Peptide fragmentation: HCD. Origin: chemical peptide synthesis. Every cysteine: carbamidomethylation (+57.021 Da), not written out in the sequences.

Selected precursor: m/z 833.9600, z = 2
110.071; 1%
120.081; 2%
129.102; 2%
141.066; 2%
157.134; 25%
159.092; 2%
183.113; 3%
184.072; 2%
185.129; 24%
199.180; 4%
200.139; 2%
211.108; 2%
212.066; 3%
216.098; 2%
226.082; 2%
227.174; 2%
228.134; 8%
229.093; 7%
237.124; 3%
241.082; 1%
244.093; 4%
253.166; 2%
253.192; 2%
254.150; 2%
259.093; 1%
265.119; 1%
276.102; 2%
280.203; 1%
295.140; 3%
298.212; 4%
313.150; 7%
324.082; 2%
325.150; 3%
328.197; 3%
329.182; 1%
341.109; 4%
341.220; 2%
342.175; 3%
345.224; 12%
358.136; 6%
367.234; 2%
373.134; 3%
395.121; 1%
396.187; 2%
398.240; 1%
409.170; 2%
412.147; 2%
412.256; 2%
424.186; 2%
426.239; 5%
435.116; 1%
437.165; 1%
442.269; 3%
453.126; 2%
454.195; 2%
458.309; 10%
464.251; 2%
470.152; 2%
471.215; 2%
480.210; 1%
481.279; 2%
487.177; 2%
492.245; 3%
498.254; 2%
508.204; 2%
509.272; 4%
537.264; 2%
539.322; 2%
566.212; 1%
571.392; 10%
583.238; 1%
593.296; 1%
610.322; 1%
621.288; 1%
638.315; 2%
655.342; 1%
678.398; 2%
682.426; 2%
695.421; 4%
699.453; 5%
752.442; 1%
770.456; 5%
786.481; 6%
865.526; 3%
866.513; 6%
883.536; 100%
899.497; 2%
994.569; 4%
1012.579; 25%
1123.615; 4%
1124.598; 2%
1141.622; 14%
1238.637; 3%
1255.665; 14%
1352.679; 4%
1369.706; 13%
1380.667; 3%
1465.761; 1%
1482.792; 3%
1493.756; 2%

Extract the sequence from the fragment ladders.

The precursor sits at m/z 833.9600 with charge 2+, so the neutral mass is 1665.905 Da.

y series (read from the C-terminus; start 19.018, water plus a proton):
y 345.224: +326.206 = an open gap
y 458.309: +113.085 = L/I
y 571.392: +113.083 = L/I
y 699.453: +128.061 = Q
y 786.481: +87.028 = S
y 883.536: +97.055 = P
y 1012.579: +129.043 = E
y 1141.622: +129.043 = E
y 1255.665: +114.043 = N
y 1369.706: +114.041 = N
y 1482.792: +113.086 = L/I
The whole peptide (MH+) lies 184.12 above the last y ion, matching a gap that could be A + L/I

b fragments, read from the N-terminus, starting with one proton (1.007):
b2 185.129: +184.122 = a gap that could be A + L/I
b3 298.212: +113.083 = L/I
b4 412.256: +114.044 = N
b6 655.342: +243.086 = a gap that could be D + Q, or E + N, or G + W

Combined: [184.122 Da]LNNEEPSQLL[326.206 Da]. These steps give only the mass of each gap. Any L could be I.

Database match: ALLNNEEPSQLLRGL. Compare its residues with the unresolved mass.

The gap of 184.122 is AL, calculated 184.121.
The gap of 326.206 is RGL, calculated 326.207.
Its calculated mass is 1665.905 Da, and the precursor gives 1665.905.

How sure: very high
Fragment annotation:
157.134  a2
185.129  b2
199.180  int LL-CO
200.139  int LN-CO
216.098  int SQ
226.082  int NE-H2O
227.174  int LL
228.134  int LN
229.093  int NN
241.082  int EE-H2O
244.093  int NE
259.093  int EE
280.203  b3-H2O
295.140  int PSQ-H2O
298.212  b3
313.150  int PSQ
328.197  y3-NH3
329.182  int SQL
341.220  int LLN
342.175  int LNN
345.224  y3
358.136  int NNE
373.134  int NEE
412.256  b4
442.269  y8++
458.309  y4
487.177  int NNEE
509.272  b5-NH3
539.322  int PSQLL
571.392  y5
638.315  b6-NH3
655.342  b6
682.426  y6-NH3
695.421  int PSQLLR
699.453  y6
786.481  y7
865.526  y8-H2O
866.513  y8-NH3
883.536  y8
994.569  y9-H2O
1012.579  y9
1123.615  y10-H2O
1124.598  y10-NH3
1141.622  y10
1238.637  y11-NH3
1255.665  y11
1352.679  y12-NH3
1369.706  y12
1465.761  y13-NH3
1482.792  y13